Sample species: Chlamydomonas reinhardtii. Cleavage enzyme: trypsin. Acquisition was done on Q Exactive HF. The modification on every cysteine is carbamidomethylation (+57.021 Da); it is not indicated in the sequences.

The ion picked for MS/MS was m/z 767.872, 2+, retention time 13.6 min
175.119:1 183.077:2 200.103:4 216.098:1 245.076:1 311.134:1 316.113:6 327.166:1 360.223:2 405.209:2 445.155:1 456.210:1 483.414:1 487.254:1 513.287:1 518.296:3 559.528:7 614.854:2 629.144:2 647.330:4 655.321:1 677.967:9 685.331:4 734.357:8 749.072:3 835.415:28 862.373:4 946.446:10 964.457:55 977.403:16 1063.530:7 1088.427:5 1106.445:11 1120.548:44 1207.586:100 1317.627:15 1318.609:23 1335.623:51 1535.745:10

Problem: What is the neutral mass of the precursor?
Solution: The neutral mass is 1533.729 Da, from (m/z − 1.00728) × 2.

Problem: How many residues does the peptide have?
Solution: Its length is 14 residues.

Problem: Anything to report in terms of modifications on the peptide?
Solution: None.

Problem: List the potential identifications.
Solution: AQQSGVETSELTER - secure

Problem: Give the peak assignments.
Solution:
* 1207.586 = y11
* 964.457 = y8
* 1335.623 = y12
* 1120.548 = y10
* 835.415 = y7
* 1318.609 = y12-NH3
* 1317.627 = y12-H2O
* 946.446 = y8-H2O
* 734.357 = y6
* 1063.530 = y9
* 647.330 = y5
* 200.103 = b2
* 518.296 = y4
* 405.209 = y3
* 183.077 = b2-NH3
* 311.134 = b3-NH3
* 175.119 = y1
* 216.098 = int QS

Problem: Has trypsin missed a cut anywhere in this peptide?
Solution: Zero.

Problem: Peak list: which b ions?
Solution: b2.

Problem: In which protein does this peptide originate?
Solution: cysteine--tRNA ligase (CHLRE_01g069472v5, A0A2K3E8I8), residues 114 to 127.

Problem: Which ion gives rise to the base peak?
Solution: You are looking at y11 at m/z 1207.586, which corresponds to the last 11 residues (SGVETSELTER), charge 1+.